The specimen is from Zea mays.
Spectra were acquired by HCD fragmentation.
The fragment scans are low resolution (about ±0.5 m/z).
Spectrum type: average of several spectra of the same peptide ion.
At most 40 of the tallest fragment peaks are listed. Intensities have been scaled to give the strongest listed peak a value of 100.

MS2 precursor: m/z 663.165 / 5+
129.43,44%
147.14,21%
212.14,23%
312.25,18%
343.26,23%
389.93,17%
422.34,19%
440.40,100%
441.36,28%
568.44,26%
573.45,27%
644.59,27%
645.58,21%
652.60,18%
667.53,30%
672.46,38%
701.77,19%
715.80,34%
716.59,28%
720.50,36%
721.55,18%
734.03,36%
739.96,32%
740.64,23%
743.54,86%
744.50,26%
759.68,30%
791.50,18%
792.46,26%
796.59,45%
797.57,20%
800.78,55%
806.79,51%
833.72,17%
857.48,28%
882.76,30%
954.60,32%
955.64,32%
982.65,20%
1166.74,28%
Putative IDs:
- DRISTVAPNLVHVDEREPSTISVEVKPPVK - near certain
PTMs: none | Monoisotopic mass: 3310.7885 Da | Matched intensity: 62% | Bond coverage: 17 of 29
Assigned peaks: 147.14 -> y1, 343.26 -> y3, 422.34 -> y4-H2O, 440.40 -> y4, 441.36 -> y4 13C, 568.44 -> y5, 573.45 -> b5, 652.60 -> b12++, 667.53 -> y6, 672.46 -> b6, 739.96 -> b20+++, 743.54 -> b7, 744.50 -> b7 13C, 759.68 -> b14++, 796.59 -> y7, 797.57 -> y7 13C, 806.79 -> b22+++, 833.72 -> y15++, 857.48 -> y23+++, 882.76 -> b24+++, 954.60 -> b9, 982.65 -> y9, 1166.74 -> b11